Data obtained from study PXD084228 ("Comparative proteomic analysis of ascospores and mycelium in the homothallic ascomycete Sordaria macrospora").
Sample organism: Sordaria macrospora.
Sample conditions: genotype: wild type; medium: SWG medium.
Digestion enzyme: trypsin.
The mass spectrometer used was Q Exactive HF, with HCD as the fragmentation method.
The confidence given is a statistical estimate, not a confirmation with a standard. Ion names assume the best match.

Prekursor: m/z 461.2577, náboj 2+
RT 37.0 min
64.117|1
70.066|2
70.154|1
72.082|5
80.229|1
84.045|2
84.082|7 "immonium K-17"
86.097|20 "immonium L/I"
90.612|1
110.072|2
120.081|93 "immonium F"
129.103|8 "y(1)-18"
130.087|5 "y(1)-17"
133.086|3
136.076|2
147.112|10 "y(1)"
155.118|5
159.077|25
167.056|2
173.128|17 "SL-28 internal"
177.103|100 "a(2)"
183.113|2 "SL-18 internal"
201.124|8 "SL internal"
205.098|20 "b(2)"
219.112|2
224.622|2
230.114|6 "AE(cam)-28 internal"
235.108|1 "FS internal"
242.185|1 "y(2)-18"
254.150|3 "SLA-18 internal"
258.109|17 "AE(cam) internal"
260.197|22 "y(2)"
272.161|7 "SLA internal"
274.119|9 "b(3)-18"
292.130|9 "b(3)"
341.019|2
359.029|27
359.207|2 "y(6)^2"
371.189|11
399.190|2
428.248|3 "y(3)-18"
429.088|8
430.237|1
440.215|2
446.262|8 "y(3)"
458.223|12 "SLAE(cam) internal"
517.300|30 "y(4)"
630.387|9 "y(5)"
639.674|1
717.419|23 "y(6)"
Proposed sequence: GFSLAE(cam)LK (0.90)
Modified residues: carbamidomethylation on E6 | Elemental formula: C42H68N10O13 | Error: +4.5 ppm | Matched intensity: 80% | Species: Sordaria macrospora | Stretches of unproven order: G1-F2